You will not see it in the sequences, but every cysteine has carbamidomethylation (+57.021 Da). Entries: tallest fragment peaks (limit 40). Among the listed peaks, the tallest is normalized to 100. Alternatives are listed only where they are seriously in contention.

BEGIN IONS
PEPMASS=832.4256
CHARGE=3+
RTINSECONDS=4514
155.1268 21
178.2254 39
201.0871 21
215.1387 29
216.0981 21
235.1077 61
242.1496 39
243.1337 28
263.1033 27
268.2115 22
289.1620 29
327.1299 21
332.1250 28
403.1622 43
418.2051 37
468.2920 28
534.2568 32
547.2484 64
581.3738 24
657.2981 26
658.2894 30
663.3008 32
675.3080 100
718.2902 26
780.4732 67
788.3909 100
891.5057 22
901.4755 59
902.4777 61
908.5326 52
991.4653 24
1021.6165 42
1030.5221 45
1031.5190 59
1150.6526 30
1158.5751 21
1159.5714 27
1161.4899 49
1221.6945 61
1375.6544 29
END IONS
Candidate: LEGDSTDLSDQIAELQAQIAELK[+8.0142]
Match confidence: firm, 99%
Mods: a heavy SILAC label on K23; Elemental formula: C99[13C]6H175N25[15N]2O42; Error: +0.8 ppm; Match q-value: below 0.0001; Protein match: Myosin-9 (MYH9, P35579); Residues: 1053-1075
Identified fragments: 155.1268 y1; 268.2115 y2; 468.2920 y4; 581.3738 y5; 780.4732 y7; 908.5326 y8; 1021.6165 y9; 1150.6526 y10; 1221.6945 y11; 243.1337 b2; 718.2902 b7; 1161.4899 b11; 891.5057 y8-NH3; 215.1387 a2

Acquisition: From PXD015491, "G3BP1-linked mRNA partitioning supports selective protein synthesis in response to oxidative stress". The sample derives from Homo sapiens. Sample details: strain: PC-3; material: cells; extract: streptavidin pull-down of APEX-biotinylated proteins; silac mix: light empty-vector APEX control and heavy APEX-G3BP1. Digestion of the proteins employed trypsin. Spectra were acquired by HCD fragmentation; the instrument was Orbitrap Fusion Lumos.